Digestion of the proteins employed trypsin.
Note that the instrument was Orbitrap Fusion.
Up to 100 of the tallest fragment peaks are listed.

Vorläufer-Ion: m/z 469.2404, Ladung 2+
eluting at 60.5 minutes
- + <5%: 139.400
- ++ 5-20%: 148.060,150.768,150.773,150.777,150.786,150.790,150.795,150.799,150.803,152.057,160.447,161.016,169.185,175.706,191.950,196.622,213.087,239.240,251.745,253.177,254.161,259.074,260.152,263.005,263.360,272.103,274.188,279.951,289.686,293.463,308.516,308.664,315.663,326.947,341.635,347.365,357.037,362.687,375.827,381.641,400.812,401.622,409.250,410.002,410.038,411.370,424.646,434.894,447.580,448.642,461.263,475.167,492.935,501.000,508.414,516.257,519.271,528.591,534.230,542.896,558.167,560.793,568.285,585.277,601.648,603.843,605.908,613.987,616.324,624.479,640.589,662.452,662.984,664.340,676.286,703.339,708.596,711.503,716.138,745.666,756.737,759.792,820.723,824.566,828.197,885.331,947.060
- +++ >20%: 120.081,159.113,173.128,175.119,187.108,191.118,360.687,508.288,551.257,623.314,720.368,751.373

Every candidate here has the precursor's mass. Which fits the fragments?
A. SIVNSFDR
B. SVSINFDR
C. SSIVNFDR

Select B (SVSINFDR).

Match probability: 0.98
Interpreted peaks: 120.081 is Imm-F, 159.113 is a2, 175.119 is y1, 187.108 is b2, 534.230 is y4-NH3, 551.257 is y4, 664.340 is y5, 751.373 is y6